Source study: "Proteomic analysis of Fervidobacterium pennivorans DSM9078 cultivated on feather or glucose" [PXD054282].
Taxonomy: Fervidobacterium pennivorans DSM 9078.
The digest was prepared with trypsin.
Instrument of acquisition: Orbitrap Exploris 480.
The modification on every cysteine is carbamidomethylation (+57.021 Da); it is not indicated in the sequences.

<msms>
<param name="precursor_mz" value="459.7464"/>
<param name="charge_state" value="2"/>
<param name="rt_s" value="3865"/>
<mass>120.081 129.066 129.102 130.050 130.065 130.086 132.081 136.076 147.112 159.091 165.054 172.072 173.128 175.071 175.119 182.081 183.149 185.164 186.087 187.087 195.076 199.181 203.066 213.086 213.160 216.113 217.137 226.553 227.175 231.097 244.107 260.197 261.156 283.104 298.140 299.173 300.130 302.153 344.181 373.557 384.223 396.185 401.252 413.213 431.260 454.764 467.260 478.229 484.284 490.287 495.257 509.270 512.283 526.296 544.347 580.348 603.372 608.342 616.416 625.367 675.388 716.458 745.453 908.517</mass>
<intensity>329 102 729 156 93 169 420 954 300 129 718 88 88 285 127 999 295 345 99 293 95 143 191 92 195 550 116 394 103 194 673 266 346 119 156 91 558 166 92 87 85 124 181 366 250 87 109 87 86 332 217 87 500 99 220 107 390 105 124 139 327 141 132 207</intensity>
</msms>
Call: GWMLGINK, 0.99
Modified residues: none | Molecular formula: C42H67N11O10S | Monoisotopic mass: 917.4793 Da | Precursor mass error: -1.2 ppm | Intensity explained: 23% | Backbone bonds with an ion: 5 of 7 | Protein match: Carbohydrate ABC transporter substrate-binding protein, CUT1 family (Ferpe_0504, H9UAU9) | Residues: 300-307 | Taxon: Fervidobacterium pennivorans | Neutral mass: 917.478 Da | Cleavage: one end was not made by the enzyme
Annotated peaks: 147.11 y1, 261.16 y2, 431.26 y4, 544.35 y5, 675.39 y6, 244.11 b2, 129.10 y1-H2O, 130.09 y1-NH3, 216.11 a2, 159.09 immonium W